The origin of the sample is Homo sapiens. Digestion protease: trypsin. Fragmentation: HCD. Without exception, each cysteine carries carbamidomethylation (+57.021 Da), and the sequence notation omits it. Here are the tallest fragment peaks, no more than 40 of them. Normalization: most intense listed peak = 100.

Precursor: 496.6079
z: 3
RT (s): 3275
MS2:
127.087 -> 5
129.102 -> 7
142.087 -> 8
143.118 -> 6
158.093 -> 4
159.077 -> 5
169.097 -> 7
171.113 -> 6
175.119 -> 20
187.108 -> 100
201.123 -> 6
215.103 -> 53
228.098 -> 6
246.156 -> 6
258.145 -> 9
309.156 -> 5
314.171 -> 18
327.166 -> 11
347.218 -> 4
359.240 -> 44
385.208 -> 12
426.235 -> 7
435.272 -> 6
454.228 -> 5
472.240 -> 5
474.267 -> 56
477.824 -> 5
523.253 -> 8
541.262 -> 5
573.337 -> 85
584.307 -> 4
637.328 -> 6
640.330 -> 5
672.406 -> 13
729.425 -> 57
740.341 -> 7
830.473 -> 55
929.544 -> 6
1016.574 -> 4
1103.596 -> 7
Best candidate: DVVASSVTGVVDLAR
Reliability: high, 99%
Mods: none; Matched intensity: 86%; Backbone bonds with an ion: 13 of 14; Organism: Homo sapiens; Measured neutral mass: 1486.802 Da
Fragment annotation: a(2)+ = 187.11 | y(5)+ = 573.34 | y(7)+ = 729.43 | y(4)+ = 474.27 | y(8)+ = 830.47 | b(2)+ = 215.10 | y(3)+ = 359.24 | y(1)+ = 175.12 | b(3)+ = 314.17 | y(6)+ = 672.41 | b(4)+ = 385.21 | int. VAS = 258.15 | y(11)+ = 1103.60 | y(9)+ = 929.54 | int. VA-CO = 143.12 | y(2)+ = 246.16 | int. VA = 171.11 | int. VT = 201.12 | int. AS = 159.08 | b(6)-H2O+ = 541.26 | b(5)+ = 472.24 | b(5)-H2O+ = 454.23 | b(7)-H2O+ = 640.33 | y(1)-NH3+ = 158.09 | y(10)+ = 1016.57